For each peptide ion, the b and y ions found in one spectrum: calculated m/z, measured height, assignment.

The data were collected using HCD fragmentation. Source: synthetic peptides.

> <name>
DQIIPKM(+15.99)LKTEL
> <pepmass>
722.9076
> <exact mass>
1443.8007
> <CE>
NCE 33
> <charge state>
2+
          mz           RA        label
     132.102            3           y1
     244.093          100           b2
     357.177           56           b3
     362.192            2           y3
     470.261            5           b4
     488.281            7         y8^2
     490.287            4           y4
     544.823            3         y9^2
     592.839            3        b10^2
     601.365            1        y10^2
     603.371            2           y5
     657.360            2        b11^2
     665.394            1        y11^2
     750.407            2           y6
     842.444            1           b7
     878.502            1           y7
     955.528            2           b8
     975.554           23           y8
    1088.638            4           y9
    1201.722            1          y10
//

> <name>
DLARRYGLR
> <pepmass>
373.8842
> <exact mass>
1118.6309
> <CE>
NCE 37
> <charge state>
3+
          mz           RA        label
     144.605            1         y2^2
     173.116            1         y3^2
     175.119          100           y1
     229.118           14           b2
     254.648            1         y4^2
     288.203           12           y2
     300.155            1           b3
     306.682           10         b5^2
     332.698           23         y5^2
     345.224           63           y3
     410.749            1         y6^2
     446.267            8         y7^2
     456.257            4           b4
     508.288           51           y4
     664.389            1           y5
//

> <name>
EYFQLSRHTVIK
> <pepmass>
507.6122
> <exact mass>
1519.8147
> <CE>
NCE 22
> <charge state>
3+
          mz           RA        label
     147.113           13           y1
     260.197            4           y2
     293.113           14           b2
     299.190            1         y5^2
     359.265            2           y3
     377.240            3         y6^2
     420.756           26         y7^2
     440.182            1           b3
     460.313            4           y4
     477.298           45         y8^2
     531.262            1         b8^2
     541.327           49         y9^2
     568.240            1           b4
     581.786            1         b9^2
     597.372            5           y5
     614.862          100        y10^2
     631.320            3        b10^2
     687.862            7        b11^2
     696.393           10        y11^2
//

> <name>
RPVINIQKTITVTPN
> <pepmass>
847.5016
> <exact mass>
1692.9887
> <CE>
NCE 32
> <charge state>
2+
          mz           RA        label
     133.061            5           y1
     230.114          100           y2
     331.161           35           y3
     466.314            5           b4
     525.825           16         b9^2
     580.357           11           b5
     582.367            7        b10^2
     632.890            9        b11^2
     682.425            5        b12^2
     693.441           13           b6
     732.948           13        b13^2
     821.499           26           b7
     949.594           11           b8
    1050.642            8           b9
    1163.726           12          b10
    1363.842           17          b12
    1464.890           23          b13
//

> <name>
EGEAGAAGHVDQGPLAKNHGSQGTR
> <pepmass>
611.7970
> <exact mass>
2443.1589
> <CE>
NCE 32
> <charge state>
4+
          mz           RA        label
     175.119            3           y1
     187.071           11           b2
     316.114            7           b3
     371.683            4         y7^2
     422.562            4        y12^3
     428.705            4         y8^2
     461.247            3           y4
     484.255            3        y14^3
     492.752            4         y9^2
     528.271            9        y10^2
     548.279            3           y5
     601.307           12        y17^3
     605.300           13           y6
     620.314           19        y18^3
     633.339           11        y12^2
     643.993           38        y19^3
     661.850           14        y13^2
     661.980            3        b21^3
     667.672           27        y20^3
     686.679          100        y21^3
     695.323            5        b15^2
     710.358           55        y22^3
     725.879            7        y14^2
     742.359            6           y7
     753.372           10        y23^3
     772.379            8        y24^3
     783.393           22        y15^2
     832.927           13        y16^2
     856.402            8           y8
//

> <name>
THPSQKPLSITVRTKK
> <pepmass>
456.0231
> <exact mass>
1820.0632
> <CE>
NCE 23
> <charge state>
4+
          mz           RA        label
     147.113            3           y1
     239.114           30           b2
     340.180            2         b6^2
     381.580            8        y10^3
     388.706            1         b7^2
     424.278            1        y11^3
     466.798            2         y8^2
     495.975            1        y13^3
     523.340            2         y9^2
     528.326          100        y14^3
     551.257            2           b5
     558.993            4        b15^3
     571.866           17        y10^2
     635.914            1        y11^2
     679.352            2           b6
     699.943            1        y12^2
     732.473            1           y6
     743.459            1        y13^2
     932.589            1           y8
//

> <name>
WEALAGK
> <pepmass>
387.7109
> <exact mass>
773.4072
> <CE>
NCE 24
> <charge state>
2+
          mz           RA        label
     147.113            9           y1
     204.134           26           y2
     275.171           31           y3
     316.129           22           b2
     387.166            5           b3
     388.255           25           y4
     459.293           90           y5
     500.250            1           b4
     588.335          100           y6
//